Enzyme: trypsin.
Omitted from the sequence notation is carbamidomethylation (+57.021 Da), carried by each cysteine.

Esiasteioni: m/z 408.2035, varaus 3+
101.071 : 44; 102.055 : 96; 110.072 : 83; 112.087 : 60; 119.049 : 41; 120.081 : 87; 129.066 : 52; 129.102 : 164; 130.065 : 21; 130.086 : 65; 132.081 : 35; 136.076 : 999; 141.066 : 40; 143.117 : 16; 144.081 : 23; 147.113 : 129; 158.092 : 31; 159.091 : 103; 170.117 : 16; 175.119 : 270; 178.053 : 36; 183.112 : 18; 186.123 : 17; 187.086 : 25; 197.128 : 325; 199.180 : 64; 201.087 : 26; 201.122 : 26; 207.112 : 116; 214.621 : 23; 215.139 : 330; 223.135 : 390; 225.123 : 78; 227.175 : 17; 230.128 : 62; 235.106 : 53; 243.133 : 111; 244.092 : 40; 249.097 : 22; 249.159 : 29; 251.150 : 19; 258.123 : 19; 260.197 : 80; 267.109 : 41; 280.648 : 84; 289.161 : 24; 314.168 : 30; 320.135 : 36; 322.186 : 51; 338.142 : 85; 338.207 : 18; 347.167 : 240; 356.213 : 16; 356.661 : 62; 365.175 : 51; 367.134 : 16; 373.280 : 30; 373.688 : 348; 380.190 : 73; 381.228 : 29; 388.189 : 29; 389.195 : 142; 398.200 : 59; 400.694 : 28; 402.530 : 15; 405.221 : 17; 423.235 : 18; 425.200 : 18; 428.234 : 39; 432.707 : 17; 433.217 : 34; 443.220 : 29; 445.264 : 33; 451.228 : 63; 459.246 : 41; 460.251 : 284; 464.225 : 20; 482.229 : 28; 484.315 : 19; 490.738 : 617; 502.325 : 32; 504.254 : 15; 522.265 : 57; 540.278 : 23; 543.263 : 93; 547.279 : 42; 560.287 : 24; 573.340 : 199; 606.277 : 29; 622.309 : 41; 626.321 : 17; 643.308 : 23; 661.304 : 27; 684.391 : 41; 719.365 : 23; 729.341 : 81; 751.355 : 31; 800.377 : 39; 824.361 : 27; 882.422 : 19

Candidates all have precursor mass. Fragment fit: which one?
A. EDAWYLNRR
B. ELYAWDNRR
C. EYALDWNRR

Answer: B

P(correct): 99%
Interpreted peaks:
102.055  a1
112.087  R-NH3 immonium
136.076  Y immonium
158.092  y1-NH3
159.091  W immonium
175.119  y1
207.112  internal YA-CO
214.621  y3-NH3++
215.139  a2
223.135  y3++
225.123  b2-H2O
230.128  internal AW-CO
235.106  internal YA
243.133  b2
258.123  internal AW
280.648  y4++
365.175  y5-NH3++
373.688  y5++
388.189  b3-H2O
400.694  y6-NH3++
402.530  precursor-NH3+++
428.234  y3-NH3
445.264  y3
482.229  y7-NH3++
490.738  y7++
543.263  y4-NH3
547.279  y8++
560.287  y4
729.341  y5-NH3
800.377  y6-NH3
Probably mixed in: VDQYLYHMR (3+, m/z 408.87): y3 443.220, y4 606.277, y5 719.365, y6 882.422